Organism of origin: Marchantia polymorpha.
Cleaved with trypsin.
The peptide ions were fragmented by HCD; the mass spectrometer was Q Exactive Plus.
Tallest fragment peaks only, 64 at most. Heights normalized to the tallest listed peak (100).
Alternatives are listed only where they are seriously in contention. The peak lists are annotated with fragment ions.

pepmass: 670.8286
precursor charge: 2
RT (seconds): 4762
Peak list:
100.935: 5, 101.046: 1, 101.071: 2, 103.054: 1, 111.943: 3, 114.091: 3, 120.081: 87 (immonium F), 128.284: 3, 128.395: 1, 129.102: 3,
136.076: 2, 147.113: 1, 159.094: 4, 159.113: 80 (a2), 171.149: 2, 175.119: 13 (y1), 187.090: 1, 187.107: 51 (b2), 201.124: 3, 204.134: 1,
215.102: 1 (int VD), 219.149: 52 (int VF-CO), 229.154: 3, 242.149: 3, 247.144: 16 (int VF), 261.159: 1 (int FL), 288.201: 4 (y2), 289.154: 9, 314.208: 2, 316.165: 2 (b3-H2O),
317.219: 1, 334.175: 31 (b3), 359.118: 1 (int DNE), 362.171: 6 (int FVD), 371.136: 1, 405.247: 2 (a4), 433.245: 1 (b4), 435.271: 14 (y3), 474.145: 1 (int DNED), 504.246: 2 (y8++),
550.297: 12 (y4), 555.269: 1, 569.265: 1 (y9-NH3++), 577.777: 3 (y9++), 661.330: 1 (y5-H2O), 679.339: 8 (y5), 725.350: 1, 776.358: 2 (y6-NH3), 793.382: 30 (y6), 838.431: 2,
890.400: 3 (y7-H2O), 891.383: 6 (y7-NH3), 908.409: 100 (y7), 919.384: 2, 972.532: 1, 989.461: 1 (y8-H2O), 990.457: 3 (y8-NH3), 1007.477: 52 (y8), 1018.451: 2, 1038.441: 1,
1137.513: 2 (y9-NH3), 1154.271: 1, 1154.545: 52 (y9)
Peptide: SVFVDNEDFLR (near certain, 99%)
Modifications: none
Formula: C60H89N15O20
Theoretical neutral mass: 1339.6408 Da
Bonds covered: 9 of 10
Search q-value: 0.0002
Residues the ladder does not order: S1-V2